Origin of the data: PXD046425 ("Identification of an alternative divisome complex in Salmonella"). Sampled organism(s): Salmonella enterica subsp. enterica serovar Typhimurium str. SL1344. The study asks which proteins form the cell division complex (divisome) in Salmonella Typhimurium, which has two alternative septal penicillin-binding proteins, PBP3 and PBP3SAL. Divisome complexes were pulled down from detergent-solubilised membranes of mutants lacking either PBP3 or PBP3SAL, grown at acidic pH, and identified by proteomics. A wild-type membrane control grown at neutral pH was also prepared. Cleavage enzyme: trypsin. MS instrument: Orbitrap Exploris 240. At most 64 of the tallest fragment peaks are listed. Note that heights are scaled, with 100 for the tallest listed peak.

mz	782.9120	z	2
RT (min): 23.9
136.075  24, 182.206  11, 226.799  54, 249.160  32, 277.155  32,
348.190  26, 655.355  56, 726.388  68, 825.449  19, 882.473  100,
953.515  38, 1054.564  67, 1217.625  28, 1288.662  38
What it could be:
1. YIAYTAGVAPASQPR (99%)
Elemental formula: C71H109N19O21
Backbone bonds with an ion: 8 of 14
Ions assigned: {"y9": 882.473, "y7": 726.388, "y11": 1054.564, "y6": 655.355, "y13": 1288.662, "y10": 953.515, "a2": 249.160, "b2": 277.155, "y12": 1217.625, "b3": 348.190, "Y immonium": 136.075, "y8": 825.449}